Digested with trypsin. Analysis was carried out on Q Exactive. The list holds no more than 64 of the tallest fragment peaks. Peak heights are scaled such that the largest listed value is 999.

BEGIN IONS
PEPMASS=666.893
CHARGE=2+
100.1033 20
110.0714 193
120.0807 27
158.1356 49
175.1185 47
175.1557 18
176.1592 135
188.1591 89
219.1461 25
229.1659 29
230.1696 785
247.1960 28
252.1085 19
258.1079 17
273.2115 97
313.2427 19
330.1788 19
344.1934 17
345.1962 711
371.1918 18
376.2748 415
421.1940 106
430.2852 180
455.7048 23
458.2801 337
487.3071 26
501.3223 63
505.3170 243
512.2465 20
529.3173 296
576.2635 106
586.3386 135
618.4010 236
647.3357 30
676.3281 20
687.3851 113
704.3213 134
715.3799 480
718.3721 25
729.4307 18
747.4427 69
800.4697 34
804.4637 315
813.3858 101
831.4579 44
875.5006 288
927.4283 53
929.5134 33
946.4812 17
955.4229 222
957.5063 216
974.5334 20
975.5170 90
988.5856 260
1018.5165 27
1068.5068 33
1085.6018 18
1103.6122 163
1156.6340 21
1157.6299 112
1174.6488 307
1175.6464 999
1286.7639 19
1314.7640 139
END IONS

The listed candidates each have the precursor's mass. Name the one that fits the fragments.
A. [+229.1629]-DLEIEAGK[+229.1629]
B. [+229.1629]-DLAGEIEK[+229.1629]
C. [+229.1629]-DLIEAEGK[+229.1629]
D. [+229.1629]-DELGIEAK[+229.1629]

B - [+229.1629]-DLAGEIEK[+229.1629].

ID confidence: confident
Annotated peaks: 230.1696 intact tag; 258.1079 AGE internal; 345.1962 b1+; 371.1918 LAGE internal; 376.2748 y1+; 430.2852 a2+; 458.2801 b2+; 487.3071 y2-H2O+; 501.3223 a3+; 505.3170 y2+; 529.3173 b3+; 586.3386 b4+; 618.4010 y3+; 687.3851 a5+; 715.3799 b5+; 729.4307 y4-H2O+; 747.4427 y4+; 804.4637 y5+; 875.5006 y6+; 929.5134 a7+; 957.5063 b7+; 988.5856 y7+